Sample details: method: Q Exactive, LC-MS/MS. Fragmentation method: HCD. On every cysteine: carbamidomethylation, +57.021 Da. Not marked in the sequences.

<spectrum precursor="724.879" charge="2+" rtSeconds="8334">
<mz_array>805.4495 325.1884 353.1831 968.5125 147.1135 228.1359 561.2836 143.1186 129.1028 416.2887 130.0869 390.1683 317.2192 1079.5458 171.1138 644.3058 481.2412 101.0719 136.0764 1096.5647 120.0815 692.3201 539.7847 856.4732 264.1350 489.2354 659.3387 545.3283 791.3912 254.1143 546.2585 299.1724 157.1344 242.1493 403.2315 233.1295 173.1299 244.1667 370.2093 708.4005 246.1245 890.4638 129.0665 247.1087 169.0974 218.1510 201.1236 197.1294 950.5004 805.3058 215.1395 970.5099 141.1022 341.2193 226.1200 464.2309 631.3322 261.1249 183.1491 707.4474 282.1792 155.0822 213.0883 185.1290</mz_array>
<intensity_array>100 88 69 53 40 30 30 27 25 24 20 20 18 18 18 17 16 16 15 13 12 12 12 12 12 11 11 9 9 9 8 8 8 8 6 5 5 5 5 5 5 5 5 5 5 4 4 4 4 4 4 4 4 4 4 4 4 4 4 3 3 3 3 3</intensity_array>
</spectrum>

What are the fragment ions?
147.11 [y1 +K], 317.22 [y3 +GI], 416.29 [y4 +V], 545.33 [y5 +E], 708.40 [y6 +Y], 805.45 [y7 +P], 403.23 [y7²⁺], 968.51 [y8 +Y], 1096.56 [y9 +Q], 254.11 [b3 +[Gln->pyro-Glu]-QAA], 353.18 [b4 +V], 481.24 [b5 +Q], 644.31 [b6 +Y], 129.10 [y1-H2O], 130.09 [y1-NH3], 950.50 [y8-H2O], 1079.55 [y9-NH3], 539.78 [y9-H2O²⁺], 155.08 [a2], 226.12 [a3], 325.19 [a4], 143.12 [internal AV-CO], 171.11 [internal AV], 228.14 [internal VQ], 233.13 [internal YP-CO], 242.15 [internal AAV], 261.12 [internal YP], 299.17 [internal AVQ], 370.21 [internal AAVQ], 390.17 [internal PYE], 489.24 [internal PYEV], 546.26 [internal PYEVG], 659.34 [internal PYEVGI], 101.07 [Imm-Q], 136.08 [Imm-Y]

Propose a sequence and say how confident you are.
[Gln->pyro-Glu]-QAAVQYPYEVGIK
Confidence: 0.99

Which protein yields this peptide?
Peroxisomal bifunctional enzyme (EHHADH, Q08426), residues 238 to 250.

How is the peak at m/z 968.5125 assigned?
m/z 968.5125, ion y8, the last 8 residues (YPYEVGIK), charge 1+.

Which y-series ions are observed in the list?
y1, y3, y4, y5, y6, y7, y8 and y9.